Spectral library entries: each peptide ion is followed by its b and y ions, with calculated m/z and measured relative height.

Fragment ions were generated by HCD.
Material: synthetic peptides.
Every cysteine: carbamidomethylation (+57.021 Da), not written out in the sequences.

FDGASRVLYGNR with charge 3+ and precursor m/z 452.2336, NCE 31
175.119(60)(y1) 263.103(70)(b2)
320.124(10)(b3) 346.183(40)(y3)
482.770(70)(y8++) 509.247(80)(y4)
518.288(40)(y9++) 546.799(1000)(y10++)
604.313(640)(y11++) 622.331(50)(y5)
721.399(30)(y6) 733.363(10)(b7)

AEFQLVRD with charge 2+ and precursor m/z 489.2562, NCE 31
201.087(370)(b2) 290.146(200)(y2)
348.155(30)(b3) 389.214(360)(y3)
502.298(730)(y4) 630.357(550)(y5)
777.425(1000)(y6) 906.468(40)(y7)

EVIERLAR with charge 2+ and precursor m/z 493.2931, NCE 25
175.119(700)(y1) 229.118(280)(b2)
246.156(90)(y2) 258.174(720)(y4++)
322.696(40)(y5++) 342.202(50)(b3)
359.240(140)(y3) 370.719(210)(b6++)
379.238(150)(y6++) 428.772(1000)(y7++)
471.245(40)(b4) 515.341(110)(y4)
627.346(410)(b5) 644.384(40)(y5)
740.430(480)(b6) 757.468(70)(y6)
811.467(540)(b7)

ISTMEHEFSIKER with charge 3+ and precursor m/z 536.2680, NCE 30
175.119(90)(y1) 201.123(130)(b2)
304.162(40)(y2) 316.690(10)(y5++)
432.257(90)(y3) 523.275(250)(y8++)
545.341(50)(y4) 587.796(110)(y9++)
632.373(100)(y5) 653.316(200)(y10++)
699.313(10)(b6) 703.840(480)(y11++)
747.356(1000)(y12++) 779.441(160)(y6)
908.484(180)(y7) 1045.542(80)(y8)
1174.585(30)(y9)

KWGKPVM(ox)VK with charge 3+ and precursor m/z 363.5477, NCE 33
147.113(349)(y1) 246.181(209)(y2)
295.173(302)(y5++) 315.182(70)(b2)
359.220(47)(y6++) 372.203(186)(b3)
393.217(442)(y3) 480.770(93)(y8++)
492.285(279)(y4) 500.298(93)(b4)
589.338(1000)(y5) 717.433(47)(y6)
774.454(163)(y7)

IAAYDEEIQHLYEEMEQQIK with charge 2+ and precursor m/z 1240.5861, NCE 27
256.166(170)(b3) 388.255(190)(y3)
516.314(240)(y4) 534.256(200)(b5)
645.357(240)(y5) 776.397(450)(y6)
792.341(450)(b7) 905.440(420)(y7)
973.962(580)(y15++) 1031.475(330)(y16++)
1033.484(210)(b9) 1034.482(510)(y8)
1046.962(310)(b17++) 1110.991(670)(b18++)
1113.007(570)(y17++) 1148.526(900)(y18++)
1167.533(270)(b19++) 1170.543(390)(b10)
1197.546(1000)(y9) 1283.627(830)(b11)
1310.630(540)(y10) 1446.690(410)(b12)
1447.689(790)(y11) 1575.747(710)(y12)
1688.831(270)(y13) 1704.775(300)(b14)
1817.874(230)(y14)

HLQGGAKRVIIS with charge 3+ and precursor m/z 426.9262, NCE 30
106.050(200)(y1) 110.071(320)(imm H)
219.134(80)(y2) 251.150(330)(b2)
379.209(40)(b3) 424.746(70)(b8++)
436.230(50)(b4) 450.785(30)(y9++)
474.280(200)(b9++) 493.252(40)(b5)
514.814(50)(y10++) 530.822(1000)(b10++)
571.356(100)(y11++) 587.364(180)(b11++)
715.482(30)(y6) 900.562(40)(y9)

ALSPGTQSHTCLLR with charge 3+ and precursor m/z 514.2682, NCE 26
175.119(40)(y1) 185.128(290)(b2)
272.160(130)(b3) 288.203(10)(y2)
331.686(10)(y5++) 443.732(20)(y7++)
507.761(20)(y8++) 558.285(110)(y9++)
561.318(30)(y4) 586.796(320)(y10++)
635.322(1000)(y11++) 662.365(50)(y5)
678.838(970)(y12++) 735.380(10)(y13++)
799.424(40)(y6) 886.456(70)(y7)
1014.515(20)(y8) 1172.584(20)(y10)

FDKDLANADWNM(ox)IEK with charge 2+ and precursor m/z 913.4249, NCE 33
147.113(240)(y1) 263.103(120)(b2)
276.155(280)(y2) 389.239(210)(y3)
391.198(170)(b3) 495.730(10)(b9++)
506.225(1000)(b4) 536.275(140)(y4)
588.770(20)(b10++) 619.309(440)(b5)
645.791(40)(b11++) 650.318(230)(y5)
690.346(340)(b6) 719.309(80)(b12++)
782.377(210)(y13++) 804.389(90)(b7)
836.397(340)(y6) 839.891(70)(y14++)
875.426(80)(b8) 951.424(260)(y7)
990.453(140)(b9) 1022.461(280)(y8)
1136.504(380)(y9) 1176.532(40)(b10)
1207.541(440)(y10) 1290.575(40)(b11)
1320.625(160)(y11) 1435.652(170)(y12)
1437.610(40)(b12) 1550.694(10)(b13)
1679.737(10)(b14)

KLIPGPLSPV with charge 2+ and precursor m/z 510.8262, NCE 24
215.139(1000)(y2) 242.186(20)(b2)
302.171(170)(y3) 355.270(690)(b3)
403.760(20)(b8++) 452.323(20)(b4)
509.345(20)(b5) 512.308(20)(y5)
569.329(30)(y6) 666.382(930)(y7)
719.481(180)(b7) 779.466(30)(y8)
806.513(830)(b8)

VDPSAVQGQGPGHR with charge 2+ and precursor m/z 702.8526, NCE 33
175.119(90)(y1) 215.103(50)(b2)
312.178(20)(y2) 418.710(10)(y8++)
466.252(70)(y4) 468.244(30)(y9++)
470.225(110)(b5) 503.762(70)(y10++)
523.274(170)(y5) 547.279(70)(y11++)
569.293(70)(b6) 595.805(1000)(y12++)
651.332(50)(y6) 653.318(70)(y13++)
697.352(20)(b7) 708.354(370)(y7)
836.412(410)(y8) 935.481(230)(y9)
1006.518(110)(y10) 1093.550(90)(y11)
1190.603(80)(y12)

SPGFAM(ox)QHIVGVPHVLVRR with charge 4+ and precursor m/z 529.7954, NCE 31
175.119(194)(y1) 185.092(323)(b2)
242.114(118)(b3) 389.182(21)(b4)
436.690(32)(b8++) 438.780(258)(y7++)
461.289(43)(y12+++) 516.825(301)(y9++)
543.373(108)(y4) 552.987(97)(y14+++)
566.359(807)(y10++) 576.667(419)(y15+++)
622.901(516)(y11++) 625.689(172)(y16+++)
642.441(32)(y5) 644.696(1000)(y17+++)
677.047(161)(y18+++) 691.431(290)(y12++)
737.867(43)(b14++) 755.460(151)(y13++)
828.978(86)(y14++) 864.496(32)(y15++)

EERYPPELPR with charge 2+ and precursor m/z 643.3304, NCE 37
175.119(510)(y1) 259.092(70)(b2)
272.172(280)(y2) 354.706(240)(y6++)
385.256(450)(y3) 415.194(370)(b3)
451.206(80)(b7++) 514.298(360)(y4)
578.257(160)(b4) 578.809(580)(y9++)
611.351(270)(y5) 708.404(1000)(y6)
772.362(90)(b6) 871.467(510)(y7)
901.405(650)(b7) 1014.489(210)(b8)

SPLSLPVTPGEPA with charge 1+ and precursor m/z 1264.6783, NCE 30
185.092(50)(b2) 187.108(320)(y2)
298.176(610)(b3) 470.225(1000)(y5)
498.292(440)(b5) 571.272(400)(y6)
595.345(120)(b6) 694.413(140)(b7)
767.393(420)(y8) 795.461(190)(b8)
880.477(80)(y9) 1078.578(120)(b11)